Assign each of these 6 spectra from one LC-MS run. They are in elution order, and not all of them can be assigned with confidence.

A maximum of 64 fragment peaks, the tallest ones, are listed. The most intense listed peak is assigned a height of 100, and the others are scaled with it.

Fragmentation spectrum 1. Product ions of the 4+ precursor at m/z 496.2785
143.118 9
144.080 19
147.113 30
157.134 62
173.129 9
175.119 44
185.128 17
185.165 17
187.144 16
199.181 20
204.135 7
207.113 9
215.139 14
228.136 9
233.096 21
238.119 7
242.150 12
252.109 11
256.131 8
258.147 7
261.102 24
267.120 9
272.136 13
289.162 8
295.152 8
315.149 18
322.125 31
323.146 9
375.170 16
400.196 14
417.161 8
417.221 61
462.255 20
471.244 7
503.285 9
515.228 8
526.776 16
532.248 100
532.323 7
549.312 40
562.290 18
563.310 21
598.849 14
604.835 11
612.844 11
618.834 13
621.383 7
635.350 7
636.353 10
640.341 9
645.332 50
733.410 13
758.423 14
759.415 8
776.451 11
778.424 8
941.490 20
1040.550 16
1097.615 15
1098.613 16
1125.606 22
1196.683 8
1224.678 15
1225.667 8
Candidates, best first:
  AIYKRPED(-h2o)GIVLIDQNR (0.70)
  AIYKRPE(-h2o)DGIVLIDQNR (0.20)
  other (0.10)
Observed mass: 1981.085 Da
Peak annotations, taking the likeliest candidate: a2 at 157.134, y1 at 175.119, b2 at 185.128, y2-NH3 at 272.136, y2 at 289.162, y3-NH3 at 400.196, y3 at 417.221, y4 at 532.248, b10++ at 563.310, b11++ at 612.844, y5 at 645.332, y6 at 758.423, a10 at 1097.615, a10 isotope at 1098.613, b10 at 1125.606, a11 at 1196.683, b11 at 1224.678

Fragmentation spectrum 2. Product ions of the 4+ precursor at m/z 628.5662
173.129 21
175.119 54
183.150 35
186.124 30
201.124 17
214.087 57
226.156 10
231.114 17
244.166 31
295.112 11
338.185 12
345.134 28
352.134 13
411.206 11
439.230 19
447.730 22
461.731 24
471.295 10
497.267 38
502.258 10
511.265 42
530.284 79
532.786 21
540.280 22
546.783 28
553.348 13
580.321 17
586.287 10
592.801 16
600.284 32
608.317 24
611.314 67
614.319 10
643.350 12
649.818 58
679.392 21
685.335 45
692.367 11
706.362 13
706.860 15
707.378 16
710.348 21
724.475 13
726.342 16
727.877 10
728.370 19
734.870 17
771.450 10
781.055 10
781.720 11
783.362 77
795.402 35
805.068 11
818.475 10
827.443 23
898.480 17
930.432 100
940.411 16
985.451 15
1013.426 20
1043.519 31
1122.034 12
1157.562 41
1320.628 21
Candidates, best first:
  (cam)-VAVTGGIRQDHYNIFGDATTYR (0.40)
  VAVTGGIRQDH(cam)YNIFGDATTYR (0.20)
  VAVTGGIRQD(cam)HYNIFGDATTYR (0.10)
  other (0.30)
Observed mass: 2510.236 Da
Peak annotations, taking the likeliest candidate: y1 at 175.119, y2 at 338.185, y3 at 439.230, y4 at 540.280, y5 at 611.314, y6 at 726.342, b13++ at 734.870, y7 at 783.362, y8 at 930.432, y9 at 1043.519, y10 at 1157.562, y11 at 1320.628

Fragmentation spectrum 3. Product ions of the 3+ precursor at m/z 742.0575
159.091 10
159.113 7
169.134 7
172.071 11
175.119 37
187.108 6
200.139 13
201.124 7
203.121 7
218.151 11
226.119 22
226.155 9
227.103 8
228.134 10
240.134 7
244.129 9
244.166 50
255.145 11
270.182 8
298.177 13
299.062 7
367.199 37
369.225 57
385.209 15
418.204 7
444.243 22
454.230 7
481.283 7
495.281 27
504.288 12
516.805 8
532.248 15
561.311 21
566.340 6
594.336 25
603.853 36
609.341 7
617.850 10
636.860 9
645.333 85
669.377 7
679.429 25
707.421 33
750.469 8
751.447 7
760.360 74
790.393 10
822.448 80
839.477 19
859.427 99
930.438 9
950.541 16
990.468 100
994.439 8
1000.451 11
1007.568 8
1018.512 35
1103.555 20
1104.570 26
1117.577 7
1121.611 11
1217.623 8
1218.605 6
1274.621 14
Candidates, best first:
  (fo)-ALRPQIDKGNIMVDLNNER (0.85)
  other (0.15)
Chemical formula: C93H158N30O31S; Cleavages seen: 14 of 18; Species: Nitrospira moscoviensis; Observed mass: 2223.151 Da; Residues whose order the peaks leave open: A1-R3, P4-Q5, N17-E18
Peak annotations: GN internal at 172.071, y1 at 175.119, NI-CO internal at 200.139, PQ internal at 226.119, NI internal at 228.134, DK internal at 244.129, b3 at 369.225, y3 at 418.204, PQID internal at 454.230, b9-H2O++ at 495.281, b9++ at 504.288, y4 at 532.248, b10++ at 561.311, a5 at 566.340, b5 at 594.336, b11-NH3++ at 609.341, b11++ at 617.850, y5 at 645.333, a6 at 679.429, b6 at 707.421, y6 at 760.360, b7 at 822.448, y7 at 859.427, b8 at 950.541, y8 at 990.468, b9 at 1007.568, y9 at 1103.555, b10 at 1121.611, y11 at 1274.621

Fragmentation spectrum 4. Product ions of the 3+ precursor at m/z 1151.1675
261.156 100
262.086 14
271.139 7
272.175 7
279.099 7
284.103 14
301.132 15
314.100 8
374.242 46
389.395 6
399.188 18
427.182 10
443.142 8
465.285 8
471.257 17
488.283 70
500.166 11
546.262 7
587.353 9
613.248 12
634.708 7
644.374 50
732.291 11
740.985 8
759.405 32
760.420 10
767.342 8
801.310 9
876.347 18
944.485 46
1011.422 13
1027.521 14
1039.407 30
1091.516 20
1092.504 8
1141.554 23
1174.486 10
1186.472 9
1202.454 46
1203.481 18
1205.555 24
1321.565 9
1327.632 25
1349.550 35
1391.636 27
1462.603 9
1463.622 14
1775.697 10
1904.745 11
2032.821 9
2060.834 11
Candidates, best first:
  YDQTSHSGYYFID(-h2o)SEEGVWNM(ox)GQDGVNLGGK (0.55)
  YDQTSHSGYYFIDSE(-h2o)EGVWNM(ox)GQDGVNLGGK (0.15)
  YDQTSHSGYYFIDSEE(-h2o)GVWNM(ox)GQDGVNLGGK (0.10)
  YDQTSHSGYYFIDS(-h2o)EEGVWNM(ox)GQDGVNLGGK (0.05)
  other (0.15)
Species: Nitrospira moscoviensis; Observed mass: 3450.481 Da
Peak annotations, taking the likeliest candidate: y3 at 261.156, NM(ox) internal at 262.086, GVN internal at 271.139, b2 at 279.099, WN internal at 301.132, D(-h2o)SE internal at 314.100, y4 at 374.242, ID(-h2o)SE internal at 427.182, D(-h2o)SEE internal at 443.142, y5-NH3 at 471.257, y5 at 488.283, y11++ at 546.262, y6 at 587.353, y7 at 644.374, b6 at 732.291, y8 at 759.405, b7-H2O at 801.310, b8 at 876.347, y10 at 944.485, a9 at 1011.422, y11-CH4SO at 1027.521, b9 at 1039.407, y11 at 1091.516, y12-CH4SO at 1141.554, a10 at 1174.486, b10 at 1202.454, y12 at 1205.555, y13-CH4SO at 1327.632, b11 at 1349.550, y13 at 1391.636, b12 at 1462.603, y27-H2O++ at 1463.622, b15 at 1775.697, b16 at 1904.745, b18 at 2060.834

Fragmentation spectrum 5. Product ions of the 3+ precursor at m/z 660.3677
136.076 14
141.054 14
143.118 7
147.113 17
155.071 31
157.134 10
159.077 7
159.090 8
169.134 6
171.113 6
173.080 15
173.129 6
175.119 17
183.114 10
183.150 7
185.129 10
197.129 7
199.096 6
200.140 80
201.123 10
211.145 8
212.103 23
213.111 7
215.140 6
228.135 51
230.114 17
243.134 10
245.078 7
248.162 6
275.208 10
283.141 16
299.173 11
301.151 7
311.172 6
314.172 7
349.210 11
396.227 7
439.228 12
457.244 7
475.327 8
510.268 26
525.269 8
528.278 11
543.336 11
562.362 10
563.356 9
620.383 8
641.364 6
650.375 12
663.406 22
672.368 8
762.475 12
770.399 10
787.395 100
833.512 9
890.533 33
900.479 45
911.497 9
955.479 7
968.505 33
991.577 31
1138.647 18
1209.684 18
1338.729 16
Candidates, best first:
  (cam)-VAAGTALEAFTGAVTSSLKK (0.70)
  other (0.30)
Observed mass: 1978.081 Da
Peak annotations: AV-CO internal at 143.118, y1 at 147.113, AL-CO internal at 157.134, GT internal at 159.077, AV internal at 171.113, VT-CO internal at 173.129, VT-H2O internal at 183.114, AL internal at 185.129, a2 at 200.140, VT internal at 201.123, AGT-H2O internal at 212.103, LE-CO internal at 215.140, b2 at 228.135, AGT internal at 230.114, LE internal at 243.134, y2 at 275.208, b3 at 299.173, AAGT internal at 301.151, ALE internal at 314.172, b5-H2O at 439.228, b5 at 457.244, y4 at 475.327, b6-H2O at 510.268, b6 at 528.278, y5 at 562.362, b7 at 641.364, y6 at 663.406, y7 at 762.475, b8 at 770.399, y8 at 833.512, y9 at 890.533, y10 at 991.577, y11 at 1138.647, y12 at 1209.684, y13 at 1338.729

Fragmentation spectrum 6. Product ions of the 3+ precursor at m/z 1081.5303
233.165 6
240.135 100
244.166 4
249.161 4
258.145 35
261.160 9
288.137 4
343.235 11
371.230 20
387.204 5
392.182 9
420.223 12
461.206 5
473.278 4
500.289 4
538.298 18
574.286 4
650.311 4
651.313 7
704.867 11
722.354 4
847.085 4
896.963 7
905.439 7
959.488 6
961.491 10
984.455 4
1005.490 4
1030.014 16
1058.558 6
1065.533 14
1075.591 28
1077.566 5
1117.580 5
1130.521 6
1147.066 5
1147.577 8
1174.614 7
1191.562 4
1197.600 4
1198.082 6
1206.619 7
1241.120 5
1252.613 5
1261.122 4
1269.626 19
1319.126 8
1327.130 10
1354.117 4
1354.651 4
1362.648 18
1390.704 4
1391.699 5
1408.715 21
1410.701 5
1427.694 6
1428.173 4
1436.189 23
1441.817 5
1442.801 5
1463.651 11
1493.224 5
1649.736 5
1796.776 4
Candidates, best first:
  GTVIFADGSTYAHEGVLDFADVGLRTETGSR selected as M+1 (0.99)
Chemical formula: C141H217N39O49; Cleavages seen: 16 of 30; Species: Nitrospira moscoviensis; Observed mass: 3241.569 Da (M+1 peak); Residues whose order the peaks leave open: G1-V3, G15-D18, F19-D21, V22-R25, T26-E27, T28-R31
Peak annotations: IF-CO internal at 233.165, b3-H2O at 240.135, b3 at 258.145, IF internal at 261.160, a4 at 343.235, b4 at 371.230, y4 at 420.223, b5-H2O at 500.289, y10++ at 538.298, y6 at 650.311, y6 isotope at 651.313, y13++ at 704.867, y17++ at 896.963, y9-NH3 at 959.488, y18++ at 961.491, y19++ at 1030.014, y10-NH3 at 1058.558, y20++ at 1065.533, y10 at 1075.591, y21++ at 1147.066, y21++ isotope at 1147.577, y22++ at 1197.600, y23++ at 1241.120, y24-NH3++ at 1261.122, y24++ at 1269.626, y25++ at 1327.130, y26-NH3++ at 1354.117, y26++ at 1362.648, y13-H2O at 1390.704, y13-NH3 at 1391.699, y13 at 1408.715, y27-NH3++ at 1427.694, y27++ at 1436.189

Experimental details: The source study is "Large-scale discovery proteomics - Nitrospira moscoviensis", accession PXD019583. The specimen is from Nitrospira moscoviensis. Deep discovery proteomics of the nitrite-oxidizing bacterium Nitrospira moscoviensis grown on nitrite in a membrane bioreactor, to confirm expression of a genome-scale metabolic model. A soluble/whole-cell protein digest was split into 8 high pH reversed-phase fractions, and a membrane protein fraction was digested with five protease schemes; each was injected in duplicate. Recorded for this sample: strain: M-1; genome: NZ_CP011801.1; material: cells; medium: NOB mineral salts medium with nitrite; setting: membrane bioreactor, steady state; extract: membrane protein fraction (DDM solubilised). The peptides result from digestion with trypsin. Mass spectrometer used: Q Exactive.